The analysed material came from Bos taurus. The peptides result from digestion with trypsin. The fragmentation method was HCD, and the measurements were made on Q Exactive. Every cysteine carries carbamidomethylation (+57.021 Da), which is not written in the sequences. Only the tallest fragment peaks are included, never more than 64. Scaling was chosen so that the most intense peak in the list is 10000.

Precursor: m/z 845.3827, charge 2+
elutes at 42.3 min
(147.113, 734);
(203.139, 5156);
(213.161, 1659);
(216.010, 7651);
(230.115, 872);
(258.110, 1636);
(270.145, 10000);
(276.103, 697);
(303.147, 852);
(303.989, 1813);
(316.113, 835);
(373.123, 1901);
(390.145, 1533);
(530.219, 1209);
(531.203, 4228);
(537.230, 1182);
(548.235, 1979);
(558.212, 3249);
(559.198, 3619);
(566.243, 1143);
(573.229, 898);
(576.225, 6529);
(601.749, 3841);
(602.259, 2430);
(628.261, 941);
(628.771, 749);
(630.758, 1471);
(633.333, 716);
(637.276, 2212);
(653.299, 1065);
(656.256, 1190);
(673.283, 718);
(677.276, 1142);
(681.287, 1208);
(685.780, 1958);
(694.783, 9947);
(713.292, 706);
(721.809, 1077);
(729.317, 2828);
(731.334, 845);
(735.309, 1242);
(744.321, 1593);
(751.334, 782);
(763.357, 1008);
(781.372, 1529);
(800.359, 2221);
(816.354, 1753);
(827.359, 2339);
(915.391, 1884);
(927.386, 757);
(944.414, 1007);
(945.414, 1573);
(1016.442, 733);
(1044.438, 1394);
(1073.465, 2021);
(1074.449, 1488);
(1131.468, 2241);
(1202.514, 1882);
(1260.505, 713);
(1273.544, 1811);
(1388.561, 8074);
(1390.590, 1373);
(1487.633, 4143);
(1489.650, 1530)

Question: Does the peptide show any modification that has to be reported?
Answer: None.

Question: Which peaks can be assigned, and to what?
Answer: 203.139 [y2], 230.115 [a3], 258.110 [b3], 537.230 [b10++], 601.749 [b11++], 628.261 [b12-H2O++], 628.771 [b12-NH3++], 637.276 [b12++], 685.780 [b13-H2O++], 694.783 [b13++], 735.309 [b14-H2O++], 744.321 [b14++], 781.372 [y14++], 816.354 [b8], 927.386 [b9-NH3], 944.414 [b9], 1073.465 [b10], 1202.514 [b11], 1273.544 [b12], 1388.561 [b13], 1487.633 [b14]

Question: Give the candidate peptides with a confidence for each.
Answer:
1. GAESEDARQEEADVLA [almost certain]

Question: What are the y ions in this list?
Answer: y2 and y14.